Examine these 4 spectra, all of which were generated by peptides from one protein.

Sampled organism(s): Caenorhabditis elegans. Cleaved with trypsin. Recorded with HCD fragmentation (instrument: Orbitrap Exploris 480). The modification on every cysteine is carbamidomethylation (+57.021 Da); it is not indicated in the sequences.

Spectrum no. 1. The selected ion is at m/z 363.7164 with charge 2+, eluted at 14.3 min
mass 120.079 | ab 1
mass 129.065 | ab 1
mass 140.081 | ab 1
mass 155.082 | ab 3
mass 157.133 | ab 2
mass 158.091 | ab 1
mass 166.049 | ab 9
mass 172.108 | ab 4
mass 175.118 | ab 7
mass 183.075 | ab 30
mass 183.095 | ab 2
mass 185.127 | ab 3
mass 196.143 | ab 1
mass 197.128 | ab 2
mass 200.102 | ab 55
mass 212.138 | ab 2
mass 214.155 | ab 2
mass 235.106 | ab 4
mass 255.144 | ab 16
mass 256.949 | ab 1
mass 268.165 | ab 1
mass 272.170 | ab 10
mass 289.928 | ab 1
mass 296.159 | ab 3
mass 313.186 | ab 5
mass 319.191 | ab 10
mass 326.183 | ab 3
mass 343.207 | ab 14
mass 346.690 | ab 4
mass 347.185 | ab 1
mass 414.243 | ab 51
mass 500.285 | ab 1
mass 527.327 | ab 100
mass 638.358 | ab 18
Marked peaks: {"y1": 175.118, "y2": 272.170, "y3": 343.207, "y4": 414.243, "y5": 527.327, "b2": 200.102, "b3": 313.186, "y1-NH3": 158.091, "y2-NH3": 255.144, "y3-NH3": 326.183, "y6-NH3": 638.358, "b2-NH3": 183.075, "b3-NH3": 296.159, "a2": 172.108, "internal LA-CO": 157.133, "internal LA": 185.127}
Matches: {"AQLAAPR": "confident, 99%"}

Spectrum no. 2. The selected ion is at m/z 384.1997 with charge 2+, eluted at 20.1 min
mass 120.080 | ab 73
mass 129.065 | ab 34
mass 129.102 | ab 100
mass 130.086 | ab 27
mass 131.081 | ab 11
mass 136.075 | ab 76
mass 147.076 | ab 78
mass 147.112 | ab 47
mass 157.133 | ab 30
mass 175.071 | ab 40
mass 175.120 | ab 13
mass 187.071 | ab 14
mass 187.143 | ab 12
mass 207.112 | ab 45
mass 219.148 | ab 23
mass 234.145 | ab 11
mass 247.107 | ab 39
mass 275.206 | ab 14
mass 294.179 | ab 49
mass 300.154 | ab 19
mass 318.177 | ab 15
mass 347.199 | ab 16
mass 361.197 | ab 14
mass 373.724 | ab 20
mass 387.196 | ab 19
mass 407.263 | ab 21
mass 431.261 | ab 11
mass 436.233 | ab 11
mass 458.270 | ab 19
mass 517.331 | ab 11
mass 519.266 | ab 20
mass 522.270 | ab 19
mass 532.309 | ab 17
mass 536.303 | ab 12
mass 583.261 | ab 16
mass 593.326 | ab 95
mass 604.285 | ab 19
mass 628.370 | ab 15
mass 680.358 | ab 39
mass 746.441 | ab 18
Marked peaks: {"y1": 147.112, "y2": 294.179, "y3": 407.263, "y4": 536.303, "y5": 593.326, "y6": 680.358, "b2": 175.071, "y1-H2O": 129.102, "y1-NH3": 130.086, "a2": 147.076, "internal GE": 187.071, "internal GEL": 300.154, "imm. F": 120.080}
Matches: {"SSGELFK": "confident, 99%"}

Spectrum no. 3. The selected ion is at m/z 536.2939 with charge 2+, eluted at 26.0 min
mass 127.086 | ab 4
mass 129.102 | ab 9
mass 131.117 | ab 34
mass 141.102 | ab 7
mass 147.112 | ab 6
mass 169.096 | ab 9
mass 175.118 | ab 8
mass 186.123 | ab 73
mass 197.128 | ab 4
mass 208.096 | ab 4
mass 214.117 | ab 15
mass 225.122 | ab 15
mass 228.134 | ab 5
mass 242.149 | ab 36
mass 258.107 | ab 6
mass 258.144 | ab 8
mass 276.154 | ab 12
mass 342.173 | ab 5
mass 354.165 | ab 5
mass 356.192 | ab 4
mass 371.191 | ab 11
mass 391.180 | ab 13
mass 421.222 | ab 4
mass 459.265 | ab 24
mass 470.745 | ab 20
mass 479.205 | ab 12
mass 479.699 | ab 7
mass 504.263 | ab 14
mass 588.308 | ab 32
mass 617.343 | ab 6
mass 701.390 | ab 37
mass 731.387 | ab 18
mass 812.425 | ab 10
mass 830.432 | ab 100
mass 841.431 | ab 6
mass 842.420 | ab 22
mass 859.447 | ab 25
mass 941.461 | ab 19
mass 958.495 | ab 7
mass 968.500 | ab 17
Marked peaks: {"y1": 175.118, "y4": 459.265, "y5": 588.308, "y6": 701.390, "y7": 830.432, "y8": 958.495, "b2": 242.149, "b3": 371.191, "y7-H2O": 812.425, "y8-NH3": 941.461, "y8-H2O²⁺": 470.745, "b2-NH3": 225.122, "b3-NH3": 354.165, "internal NL": 228.134, "internal QE": 258.107}
Matches: {"LQELEGNLR": "confident, 99%"}

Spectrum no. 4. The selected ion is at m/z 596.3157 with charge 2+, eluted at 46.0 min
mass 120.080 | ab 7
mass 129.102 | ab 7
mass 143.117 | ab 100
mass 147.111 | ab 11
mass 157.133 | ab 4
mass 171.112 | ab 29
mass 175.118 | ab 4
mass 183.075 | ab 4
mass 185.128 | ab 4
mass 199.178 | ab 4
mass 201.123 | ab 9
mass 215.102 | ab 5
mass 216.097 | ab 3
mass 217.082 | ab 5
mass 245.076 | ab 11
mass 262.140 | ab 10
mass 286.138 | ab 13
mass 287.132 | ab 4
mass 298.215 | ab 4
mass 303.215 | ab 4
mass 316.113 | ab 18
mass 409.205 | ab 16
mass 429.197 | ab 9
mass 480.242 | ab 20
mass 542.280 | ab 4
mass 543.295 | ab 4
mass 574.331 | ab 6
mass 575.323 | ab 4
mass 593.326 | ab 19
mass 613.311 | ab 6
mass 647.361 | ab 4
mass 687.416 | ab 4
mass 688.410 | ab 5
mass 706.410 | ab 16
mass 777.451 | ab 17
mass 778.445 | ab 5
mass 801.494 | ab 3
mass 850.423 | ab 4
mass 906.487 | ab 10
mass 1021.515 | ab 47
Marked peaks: {"y1": 147.111, "y2": 262.140, "y3": 409.205, "y4": 480.242, "y5": 593.326, "y6": 706.410, "y7": 777.451, "y8": 906.487, "y9": 1021.515, "b2": 171.112, "b3": 286.138, "y1-H2O": 129.102, "a2": 143.117, "internal AL-CO": 157.133, "internal AL": 185.128, "internal VD": 215.102, "internal DE-CO": 217.082, "internal DE": 245.076, "internal DEA": 316.113, "internal DEAL": 429.197, "imm. F": 120.080}
Matches: {"AVDEALLAFDK": "confident, 99%"}

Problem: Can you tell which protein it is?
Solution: RING-type domain-containing protein (CELE_T20F5.6, P91482).

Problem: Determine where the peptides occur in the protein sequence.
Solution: AVDEALLAFDK (292-302), SSGELFK (343-349), AQLAAPR (538-544), LQELEGNLR (627-635).

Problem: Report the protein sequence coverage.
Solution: Sequence coverage is 4% (34 of 794 residues).